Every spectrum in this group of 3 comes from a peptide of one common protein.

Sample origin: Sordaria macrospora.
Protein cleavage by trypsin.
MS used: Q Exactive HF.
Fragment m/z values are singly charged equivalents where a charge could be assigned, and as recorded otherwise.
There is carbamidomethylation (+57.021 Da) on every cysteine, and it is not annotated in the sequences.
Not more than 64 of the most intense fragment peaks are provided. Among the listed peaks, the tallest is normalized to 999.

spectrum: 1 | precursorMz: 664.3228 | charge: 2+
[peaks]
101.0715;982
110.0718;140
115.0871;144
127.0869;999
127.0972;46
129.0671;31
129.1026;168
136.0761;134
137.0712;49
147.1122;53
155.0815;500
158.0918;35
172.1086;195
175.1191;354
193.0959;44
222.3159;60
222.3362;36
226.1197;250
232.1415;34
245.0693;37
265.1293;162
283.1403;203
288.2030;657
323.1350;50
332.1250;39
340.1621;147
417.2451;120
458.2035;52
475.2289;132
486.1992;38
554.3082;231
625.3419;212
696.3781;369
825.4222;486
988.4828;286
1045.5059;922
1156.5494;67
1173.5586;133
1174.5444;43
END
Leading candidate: GPQGYEAAHEIR
Estimated confidence: 0.99
Annotation: 101.0715 immonium Q | 110.0718 immonium H | 127.0869 a2 | 136.0761 immonium Y | 137.0712 b2-H2O | 155.0815 b2 | 158.0918 y1-NH3 | 175.1191 y1 | 226.1197 int. PQ | 265.1293 b3-H2O | 283.1403 b3 | 288.2030 y2 | 323.1350 b4-NH3 | 340.1621 b4 | 417.2451 y3 | 486.1992 b5-NH3 | 554.3082 y4 | 625.3419 y5 | 696.3781 y6 | 825.4222 y7 | 988.4828 y8 | 1045.5059 y9 | 1173.5586 y10

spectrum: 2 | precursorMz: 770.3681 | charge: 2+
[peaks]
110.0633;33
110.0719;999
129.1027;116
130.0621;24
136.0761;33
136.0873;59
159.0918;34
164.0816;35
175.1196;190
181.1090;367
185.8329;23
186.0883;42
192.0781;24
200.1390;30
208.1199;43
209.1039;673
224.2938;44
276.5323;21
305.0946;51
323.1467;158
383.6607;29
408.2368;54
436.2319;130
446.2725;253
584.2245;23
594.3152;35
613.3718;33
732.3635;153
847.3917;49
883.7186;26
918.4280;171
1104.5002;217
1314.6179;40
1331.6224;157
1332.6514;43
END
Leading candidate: HANLWADNGDALSR
Estimated confidence: 0.99
Annotation: 110.0719 immonium H | 159.0918 immonium W | 175.1196 y1 | 181.1090 a2 | 186.0883 int. AN | 209.1039 b2 | 323.1467 b3 | 408.2368 a4 | 436.2319 b4 | 446.2725 y4 | 732.3635 y7 | 847.3917 y8 | 918.4280 y9 | 1104.5002 y10 | 1314.6179 y12-NH3

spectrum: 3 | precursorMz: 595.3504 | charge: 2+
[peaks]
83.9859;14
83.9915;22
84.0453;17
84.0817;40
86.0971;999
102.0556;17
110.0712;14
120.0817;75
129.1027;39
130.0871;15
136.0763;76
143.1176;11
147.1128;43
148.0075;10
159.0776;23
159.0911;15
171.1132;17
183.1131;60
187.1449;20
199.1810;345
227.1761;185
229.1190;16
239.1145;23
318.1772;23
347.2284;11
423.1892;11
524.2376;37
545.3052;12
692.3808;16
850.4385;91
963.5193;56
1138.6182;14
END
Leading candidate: ILIGTFNLNGK
Estimated confidence: 0.99
Annotation: 84.0817 immonium K-NH3 | 86.0971 immonium L/I | 120.0817 immonium F | 129.1027 y1-H2O | 130.0871 y1-NH3 | 143.1176 int. IG-CO | 147.1128 y1 | 159.0776 int. GT | 171.1132 int. IG | 199.1810 a2 | 227.1761 b2 | 318.1772 y3 | 545.3052 y5 | 692.3808 y6 | 850.4385 y8 | 963.5193 y9

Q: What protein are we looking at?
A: phosphoinositide 5-phosphatase (SMACR_04575, A0A8S9A3I8).

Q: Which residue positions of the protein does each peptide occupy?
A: GPQGYEAAHEIR (443-454), HANLWADNGDALSR (545-558), ILIGTFNLNGK (648-658).

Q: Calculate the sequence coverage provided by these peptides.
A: They account for 37 of the protein's 1364 residues (3%).